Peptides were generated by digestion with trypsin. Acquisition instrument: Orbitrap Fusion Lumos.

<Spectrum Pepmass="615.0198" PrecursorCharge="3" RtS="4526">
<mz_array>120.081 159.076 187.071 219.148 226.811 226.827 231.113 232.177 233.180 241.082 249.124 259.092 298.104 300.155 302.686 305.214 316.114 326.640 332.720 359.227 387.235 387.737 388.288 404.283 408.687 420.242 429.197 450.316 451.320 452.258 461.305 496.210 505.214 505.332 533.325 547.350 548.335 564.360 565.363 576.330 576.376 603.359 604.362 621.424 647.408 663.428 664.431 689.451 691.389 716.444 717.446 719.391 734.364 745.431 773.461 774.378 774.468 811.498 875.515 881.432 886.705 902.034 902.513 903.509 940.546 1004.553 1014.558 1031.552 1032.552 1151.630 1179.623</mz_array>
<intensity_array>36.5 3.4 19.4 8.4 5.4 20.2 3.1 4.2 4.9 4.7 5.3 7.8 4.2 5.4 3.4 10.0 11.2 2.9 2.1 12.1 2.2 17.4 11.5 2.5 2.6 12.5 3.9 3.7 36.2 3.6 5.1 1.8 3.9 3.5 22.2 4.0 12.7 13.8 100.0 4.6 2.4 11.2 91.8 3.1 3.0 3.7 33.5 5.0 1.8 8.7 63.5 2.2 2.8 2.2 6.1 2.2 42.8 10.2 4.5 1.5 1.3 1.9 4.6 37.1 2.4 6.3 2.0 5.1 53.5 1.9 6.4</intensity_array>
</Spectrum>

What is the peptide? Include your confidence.
(+304.21)-DIALGEEFVNK(+304.21) [0.99]

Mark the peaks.
imm F 120.081
internal GE-CO 159.076
internal GE 187.071
internal EE-H2O 241.082
internal EE 259.092
internal GEE-H2O 298.104
internal LGE 300.155
tag ion 305.214
internal GEE 316.114
y3 2+ 332.720
b1 420.242
internal LGEE 429.197
y1 451.320
a2 505.332
b2 533.325
y2-H2O 547.350
y2-NH3 548.335
y2 565.363
b3 604.362
y3-NH3 647.408
y3 664.431
a4 689.451
b4 717.446
b5 774.468
y4 811.498
a6 875.515
b6 903.509
y5 940.546
a7 1004.553
b7 1032.552
a8 1151.630
b8 1179.623

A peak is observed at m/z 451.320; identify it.
mz=451.320; ion=y1; description=the last residue (K), charge 1+

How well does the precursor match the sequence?
Using the theoretical m/z of 615.0201, one obtains an error of -0.5 ppm.